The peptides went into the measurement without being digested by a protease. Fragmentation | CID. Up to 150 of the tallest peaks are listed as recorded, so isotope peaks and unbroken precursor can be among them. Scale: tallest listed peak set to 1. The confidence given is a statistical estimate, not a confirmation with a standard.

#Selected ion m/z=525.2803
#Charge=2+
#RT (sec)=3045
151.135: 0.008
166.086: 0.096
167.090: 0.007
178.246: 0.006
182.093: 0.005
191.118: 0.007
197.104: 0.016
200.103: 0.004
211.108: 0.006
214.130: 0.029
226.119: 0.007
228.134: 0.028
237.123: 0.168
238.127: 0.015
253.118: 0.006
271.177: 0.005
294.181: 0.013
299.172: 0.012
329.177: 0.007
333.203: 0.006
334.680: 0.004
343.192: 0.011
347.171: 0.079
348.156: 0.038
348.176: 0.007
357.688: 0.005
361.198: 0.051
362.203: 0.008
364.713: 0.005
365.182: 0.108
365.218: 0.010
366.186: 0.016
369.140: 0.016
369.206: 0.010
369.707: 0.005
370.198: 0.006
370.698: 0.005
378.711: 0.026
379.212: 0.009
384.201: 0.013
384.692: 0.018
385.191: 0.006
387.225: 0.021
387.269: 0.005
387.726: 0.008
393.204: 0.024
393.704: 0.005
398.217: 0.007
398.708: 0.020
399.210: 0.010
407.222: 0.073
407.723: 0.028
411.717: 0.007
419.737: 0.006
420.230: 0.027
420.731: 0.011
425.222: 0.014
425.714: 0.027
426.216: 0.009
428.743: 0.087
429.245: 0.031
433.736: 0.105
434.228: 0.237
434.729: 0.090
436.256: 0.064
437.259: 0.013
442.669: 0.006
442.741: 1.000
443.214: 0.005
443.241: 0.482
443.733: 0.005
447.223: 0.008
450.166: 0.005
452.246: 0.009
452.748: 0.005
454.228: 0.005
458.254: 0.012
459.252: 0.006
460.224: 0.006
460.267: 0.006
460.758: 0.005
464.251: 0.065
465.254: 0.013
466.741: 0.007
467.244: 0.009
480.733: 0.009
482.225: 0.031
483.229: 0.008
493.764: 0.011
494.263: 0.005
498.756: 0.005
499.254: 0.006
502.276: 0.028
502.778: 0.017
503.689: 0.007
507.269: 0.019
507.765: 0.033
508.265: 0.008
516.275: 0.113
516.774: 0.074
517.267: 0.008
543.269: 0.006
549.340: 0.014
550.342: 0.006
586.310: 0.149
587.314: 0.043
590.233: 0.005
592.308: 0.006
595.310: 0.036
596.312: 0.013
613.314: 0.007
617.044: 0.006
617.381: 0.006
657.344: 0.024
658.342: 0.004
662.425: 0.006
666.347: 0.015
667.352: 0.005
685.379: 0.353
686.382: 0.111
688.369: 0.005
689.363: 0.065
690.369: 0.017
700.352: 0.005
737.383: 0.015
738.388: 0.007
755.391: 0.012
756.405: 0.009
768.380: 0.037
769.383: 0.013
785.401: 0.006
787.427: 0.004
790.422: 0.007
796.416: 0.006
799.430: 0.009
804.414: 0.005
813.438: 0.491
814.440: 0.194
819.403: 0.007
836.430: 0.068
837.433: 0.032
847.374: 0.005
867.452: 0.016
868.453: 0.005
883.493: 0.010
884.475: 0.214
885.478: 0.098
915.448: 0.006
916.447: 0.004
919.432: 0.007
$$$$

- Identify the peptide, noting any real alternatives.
  GRFPQVQAF, almost certain

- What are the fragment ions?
  166.086 y1, 167.090 y1 13C, 197.104 b2-NH3, 200.103 int QA, 214.130 b2, 226.119 int PQ, 228.134 int QV, 237.123 y2, 238.127 y2 13C, 299.172 int VQA, 333.203 a3, 334.680 b6-NH3++, 343.192 b6++, 347.171 y3-H2O, 348.156 y3-NH3, 348.176 y3-H2O 13C, 361.198 b3, 362.203 b3 13C, 365.182 y3, 366.186 y3 13C, 398.217 b7-H2O++, 398.708 b7-NH3++, 399.210 b7-NH3++ 13C, 407.222 b7++, 407.723 b7++ 13C, 433.736 b8-H2O++, 434.228 b8-NH3++, 434.729 b8-NH3++ 13C, 442.741 b8++, 443.241 b8++ 13C, 447.223 y4-NH3, 458.254 b4, 464.251 y4, 465.254 y4 13C, 516.275 precursor-H2O++, 516.774 precursor-H2O++ 13C, 586.310 b5, 587.314 b5 13C, 592.308 y5, 685.379 b6, 686.382 b6 13C, 689.363 y6, 690.369 y6 13C, 796.416 b7-NH3, 813.438 b7, 814.440 b7 13C, 819.403 y7-NH3, 836.430 y7, 837.433 y7 13C, 867.452 b8-NH3, 868.453 b8-NH3 13C, 884.475 b8, 885.478 b8 13C

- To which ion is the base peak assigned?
  The peak at m/z 442.741 is the ion b8++, which here means the first 8 residues (GRFPQVQA), charge 2+.